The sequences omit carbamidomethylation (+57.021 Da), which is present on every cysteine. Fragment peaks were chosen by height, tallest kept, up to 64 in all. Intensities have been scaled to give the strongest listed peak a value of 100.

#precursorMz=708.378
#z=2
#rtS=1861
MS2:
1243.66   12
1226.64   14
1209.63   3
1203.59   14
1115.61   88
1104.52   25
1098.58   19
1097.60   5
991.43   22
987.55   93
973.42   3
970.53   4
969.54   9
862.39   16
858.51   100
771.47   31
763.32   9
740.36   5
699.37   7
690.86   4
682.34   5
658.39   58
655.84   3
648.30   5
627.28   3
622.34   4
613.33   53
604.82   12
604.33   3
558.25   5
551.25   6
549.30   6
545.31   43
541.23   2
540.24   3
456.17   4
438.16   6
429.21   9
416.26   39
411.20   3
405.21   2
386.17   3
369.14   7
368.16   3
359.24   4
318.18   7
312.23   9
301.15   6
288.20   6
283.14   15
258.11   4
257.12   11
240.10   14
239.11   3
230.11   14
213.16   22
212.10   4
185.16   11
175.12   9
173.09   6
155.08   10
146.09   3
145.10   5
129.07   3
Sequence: ATQQQ[Deamidated]SLLEGAIR (0.99)
Modifications: deamidation on Q5; Protein match: Large ribosomal subunit protein uL5 (rplE, A0A0D8FXN9); Location: 50-62; Protein's organism: Ferrimicrobium acidiphilum; Precursor neutral mass: 1414.741 Da; Stretches of unproven order: A1-T2
Peaks accounted for:
129.07	GA internal
145.10	a2
155.08	b2-H2O
173.09	b2
175.12	y1
212.10	TQ-H2O internal
230.11	TQ internal
257.12	QQ internal
258.11	QQ[Deamidated] internal
283.14	b3-H2O
288.20	y2
301.15	b3
359.24	y3
386.17	QQQ[Deamidated] internal
411.20	b4-H2O
416.26	y4
429.21	b4
540.24	b5-H2O
541.23	b5-NH3
545.31	y5
549.30	y10-H2O(2+)
558.25	b5
613.33	y11-H2O(2+)
627.28	b6-H2O
658.39	y6
699.37	parent-H2O(2+)
740.36	b7-H2O
771.47	y7
858.51	y8
969.54	y9-H2O
970.53	y9-NH3
987.55	y9
1097.60	y10-H2O
1098.58	y10-NH3
1115.61	y10
1226.64	y11-NH3
1243.66	y11

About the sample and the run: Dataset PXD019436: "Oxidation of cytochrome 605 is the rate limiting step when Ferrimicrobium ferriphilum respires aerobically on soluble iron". The sample was prepared from Ferrimicrobium acidiphilum DSM 19497. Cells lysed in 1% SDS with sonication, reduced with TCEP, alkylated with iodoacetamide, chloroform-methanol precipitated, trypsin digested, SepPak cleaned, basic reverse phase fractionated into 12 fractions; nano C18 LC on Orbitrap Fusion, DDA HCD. Recorded for this sample: strain: DSM 19497; material: cells. Cleaved with trypsin. Acquisition: HCD on Orbitrap Fusion.